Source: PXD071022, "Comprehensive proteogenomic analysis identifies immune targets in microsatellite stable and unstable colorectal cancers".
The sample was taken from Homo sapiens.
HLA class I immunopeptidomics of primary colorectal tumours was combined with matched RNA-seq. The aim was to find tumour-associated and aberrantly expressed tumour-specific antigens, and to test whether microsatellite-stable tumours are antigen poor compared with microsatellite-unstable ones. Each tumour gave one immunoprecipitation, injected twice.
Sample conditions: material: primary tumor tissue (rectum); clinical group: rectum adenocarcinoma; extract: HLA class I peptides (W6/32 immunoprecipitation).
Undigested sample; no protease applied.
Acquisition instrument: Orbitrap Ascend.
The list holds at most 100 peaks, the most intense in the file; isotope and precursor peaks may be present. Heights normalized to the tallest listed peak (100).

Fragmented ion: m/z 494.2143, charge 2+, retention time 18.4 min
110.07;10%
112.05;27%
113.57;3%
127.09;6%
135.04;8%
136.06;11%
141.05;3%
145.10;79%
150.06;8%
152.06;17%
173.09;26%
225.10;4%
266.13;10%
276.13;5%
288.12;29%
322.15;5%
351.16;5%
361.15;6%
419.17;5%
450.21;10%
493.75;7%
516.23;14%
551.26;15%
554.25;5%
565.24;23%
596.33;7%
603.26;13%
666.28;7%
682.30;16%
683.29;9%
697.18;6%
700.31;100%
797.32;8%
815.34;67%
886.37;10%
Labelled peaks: 110.07 = immonium H; 145.10 = a2+; 150.06 = y1+; 173.09 = b2+; 225.10 = int SH; 266.13 = int HQ; 288.12 = b3+; 322.15 = int PSH; 361.15 = y3-H2O+; 450.21 = int PSHQ; 516.23 = y4+; 551.26 = int PSHQT; 603.26 = y5+; 682.30 = y6-H2O+; 683.29 = y6-NH3+; 700.31 = y6+; 797.32 = y7-H2O+; 815.34 = y7+; 886.37 = y8+
Top hit: TADPSHQTM 99%
Formula: C39H62N12O16S
Theoretical neutral mass: 986.4127 Da
Precursor mass error: +1.3 ppm
Matched intensity: 75%
Species: Homo sapiens
Neutral mass: 986.414 Da